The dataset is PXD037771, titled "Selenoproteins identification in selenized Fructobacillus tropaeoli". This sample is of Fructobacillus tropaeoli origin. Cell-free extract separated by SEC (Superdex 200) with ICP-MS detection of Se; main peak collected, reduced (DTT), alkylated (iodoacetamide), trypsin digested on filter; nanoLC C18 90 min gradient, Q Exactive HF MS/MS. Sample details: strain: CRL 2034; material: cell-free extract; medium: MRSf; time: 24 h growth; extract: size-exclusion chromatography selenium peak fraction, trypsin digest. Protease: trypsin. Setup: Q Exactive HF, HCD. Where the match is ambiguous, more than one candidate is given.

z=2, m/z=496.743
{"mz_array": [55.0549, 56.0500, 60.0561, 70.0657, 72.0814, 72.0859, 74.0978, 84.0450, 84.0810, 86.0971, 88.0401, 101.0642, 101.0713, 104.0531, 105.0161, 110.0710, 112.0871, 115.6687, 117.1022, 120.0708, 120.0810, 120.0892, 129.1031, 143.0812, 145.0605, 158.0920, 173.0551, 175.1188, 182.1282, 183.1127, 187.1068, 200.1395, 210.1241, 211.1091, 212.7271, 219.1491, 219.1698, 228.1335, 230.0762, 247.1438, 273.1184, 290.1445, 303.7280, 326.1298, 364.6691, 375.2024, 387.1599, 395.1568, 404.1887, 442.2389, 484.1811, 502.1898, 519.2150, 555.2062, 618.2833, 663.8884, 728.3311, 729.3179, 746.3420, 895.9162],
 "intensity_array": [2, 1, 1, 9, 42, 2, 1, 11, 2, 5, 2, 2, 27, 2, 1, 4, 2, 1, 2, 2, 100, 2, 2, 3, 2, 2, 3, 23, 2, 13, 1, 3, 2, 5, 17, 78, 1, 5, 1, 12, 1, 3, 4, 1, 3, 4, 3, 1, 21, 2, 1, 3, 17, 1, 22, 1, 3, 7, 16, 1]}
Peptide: FVQVDNDR
Certainty: 0.99
Chemical formula: C42H65N13O15
Calculated mass: 991.4723 Da
Backbone bonds with an ion: 6 of 7
Neutral mass: 991.471 Da
Stretches of unproven order: F1-V2
Fragment ions: immonium F (120.0810), a(2) (219.1491), immonium V (72.0814), immonium Q (101.0713), y(1) (175.1188), y(5) (618.2833), y(3) (404.1887), y(4) (519.2150), y(6) (746.3420), b(2) (247.1438), immonium Q-17 (84.0450), y(6)-17 (729.3179), int(VQ) (228.1335), b(3) (375.2024), int(VQ-28) (200.1395), y(6)-18(2+) (364.6691), y(2) (290.1445), y(6)-18 (728.3311), y(4)-17 (502.1898), y(3)-17 (387.1599), immonium D (88.0401), immonium R-17 (112.0871), y(1)-17 (158.0920), int(DN) (230.0762), y(2)-17 (273.1184)